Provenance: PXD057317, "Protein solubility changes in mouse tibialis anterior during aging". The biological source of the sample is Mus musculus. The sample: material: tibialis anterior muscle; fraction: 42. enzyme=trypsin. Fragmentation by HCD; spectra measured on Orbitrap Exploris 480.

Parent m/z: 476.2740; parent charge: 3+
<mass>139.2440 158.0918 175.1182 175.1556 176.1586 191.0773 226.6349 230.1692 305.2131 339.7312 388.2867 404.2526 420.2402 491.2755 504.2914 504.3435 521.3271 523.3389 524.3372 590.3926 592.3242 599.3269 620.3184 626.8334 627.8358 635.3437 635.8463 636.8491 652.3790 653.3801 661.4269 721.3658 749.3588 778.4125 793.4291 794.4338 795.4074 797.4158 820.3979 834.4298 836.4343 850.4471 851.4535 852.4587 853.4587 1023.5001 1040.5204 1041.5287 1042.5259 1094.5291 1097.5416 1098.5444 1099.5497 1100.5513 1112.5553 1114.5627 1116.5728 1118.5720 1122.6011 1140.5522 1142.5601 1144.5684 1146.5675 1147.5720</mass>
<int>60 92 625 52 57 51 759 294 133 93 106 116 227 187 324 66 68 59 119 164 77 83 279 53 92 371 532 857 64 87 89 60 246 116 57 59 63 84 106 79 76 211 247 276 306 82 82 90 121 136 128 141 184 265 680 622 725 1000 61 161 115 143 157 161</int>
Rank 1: [+304.2071]-DAEEAK[+304.2071]R - 99%
PTMs: a TMTpro tag on the N-terminus and a TMTpro tag on K6
Chemical formula: C48[13C]14H105N13[15N]4O20
Calculated mass: 1425.8073 Da
Intensity explained: 21%
Cleavages seen: 6 of 6
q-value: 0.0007
Fragment matches:
  158.0918 y1-NH3
  175.1182 y1
  305.2131 cleaved tag
  339.7312 y3^2
  404.2526 y4^2
  420.2402 b1
  491.2755 b2
  504.2914 y6^2
  590.3926 y2-NH3
  592.3242 a3
  620.3184 b3
  661.4269 y3-NH3
  721.3658 a4
  749.3588 b4
  820.3979 b5